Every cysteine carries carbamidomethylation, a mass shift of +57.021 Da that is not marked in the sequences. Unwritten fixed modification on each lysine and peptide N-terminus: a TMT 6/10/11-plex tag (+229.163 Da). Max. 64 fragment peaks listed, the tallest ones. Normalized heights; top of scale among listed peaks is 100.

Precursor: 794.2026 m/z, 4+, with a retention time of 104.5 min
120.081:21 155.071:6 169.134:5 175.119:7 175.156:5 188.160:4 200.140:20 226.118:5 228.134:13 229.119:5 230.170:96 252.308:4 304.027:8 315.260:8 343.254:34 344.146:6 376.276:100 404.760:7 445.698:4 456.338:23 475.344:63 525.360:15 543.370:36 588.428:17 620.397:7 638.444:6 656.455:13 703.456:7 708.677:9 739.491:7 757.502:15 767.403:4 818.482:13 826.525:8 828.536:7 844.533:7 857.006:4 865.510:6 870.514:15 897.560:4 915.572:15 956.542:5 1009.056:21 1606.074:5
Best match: LISLTSALDDNKDGNINIDDLVK (prob. 99%)
Calculated monoisotopic mass: 3172.7800 Da; Explained intensity: 78%; Bond coverage: 13 of 22; Protein: Mitochondrial proton/calcium exchanger protein (Letm1, Q9Z2I0); Protein positions: 667-689
Peaks accounted for: 376.28 is y1 | 475.34 is y2 | 588.43 is y3 | 703.46 is y4 | 818.48 is y5 | 343.25 is b1 | 456.34 is b2 | 543.37 is b3 | 656.46 is b4 | 757.50 is b5 | 844.53 is b6 | 915.57 is b7 | 865.51 is b12²⁺ | 525.36 is b3-H2O | 638.44 is b4-H2O | 739.49 is b5-H2O | 826.53 is b6-H2O | 897.56 is b7-H2O | 315.26 is a1 | 200.14 is int(NI-CO) | 228.13 is int(NI) | 229.12 is int(LD) | 344.15 is int(LDD) | 230.17 is intact tag

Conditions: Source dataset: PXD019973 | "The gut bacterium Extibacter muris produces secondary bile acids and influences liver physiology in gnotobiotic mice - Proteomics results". Taxonomy: Mus musculus. Mice were colonized from birth with the minimal microbiota Oligo-MM with or without Extibacter muris and fed a low-fat or high-fat diet for eight weeks. Liver proteomes were measured by TMT-labelled untargeted proteomics to assess the effect of E. muris colonization. Sample conditions: material: liver. Proteins were subjected to digestion with trypsin. The data come from Q Exactive HF.